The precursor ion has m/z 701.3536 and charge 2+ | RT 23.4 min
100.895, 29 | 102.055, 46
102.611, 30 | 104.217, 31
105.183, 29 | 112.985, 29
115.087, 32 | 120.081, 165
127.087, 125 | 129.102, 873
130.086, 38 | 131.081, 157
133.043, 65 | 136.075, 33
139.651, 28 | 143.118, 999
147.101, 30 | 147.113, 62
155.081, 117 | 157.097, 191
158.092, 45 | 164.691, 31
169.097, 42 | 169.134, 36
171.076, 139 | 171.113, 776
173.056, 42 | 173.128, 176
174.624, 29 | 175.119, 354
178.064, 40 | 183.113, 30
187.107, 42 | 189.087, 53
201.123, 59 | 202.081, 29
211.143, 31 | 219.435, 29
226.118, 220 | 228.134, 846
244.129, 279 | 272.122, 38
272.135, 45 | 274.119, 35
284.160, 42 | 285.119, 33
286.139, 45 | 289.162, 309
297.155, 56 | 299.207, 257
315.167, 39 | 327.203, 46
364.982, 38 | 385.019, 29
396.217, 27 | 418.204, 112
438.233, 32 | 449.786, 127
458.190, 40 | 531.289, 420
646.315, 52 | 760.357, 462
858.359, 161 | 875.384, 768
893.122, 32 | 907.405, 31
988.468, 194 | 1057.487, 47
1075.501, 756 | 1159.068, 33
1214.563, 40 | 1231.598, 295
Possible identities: {"AVGVSLN[Deamidated]NDLENR": "99%"}
Calculated monoisotopic mass: 1400.6896 Da; Error: +2.2 ppm; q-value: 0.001; Observed mass: 1400.693 Da; Order not fixed by the main ion series: A1-V2
Fragment annotation: 143.118: a2, 129.102: internal-VG-CO, 228.134: b3, 171.113: b2, 875.384: y7, 1075.501: y9, 760.357: y6, 531.289: y4, 175.119: y1, 289.162: y2, 1231.598: y11, 244.129: internal-GVS, 299.207: a4, 226.118: internal-GVS-H2O, 988.468: y8, 157.097: internal-VG, 173.128: internal-SL-CO, 858.359: y7-NH3, 418.204: y3, 201.123: internal-SL, 646.315: y5, 1057.487: y9-H2O, 102.055: immonium E, 327.203: b4, 158.092: y1-NH3, 272.135: y2-NH3, 169.097: internal-VS-H2O, 187.107: internal-VS, 458.190: internal-LN[Deamidated]ND, 1214.563: y11-NH3, 183.113: internal-SL-H2O

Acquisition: Protease: trypsin. Source instrument: Q Exactive.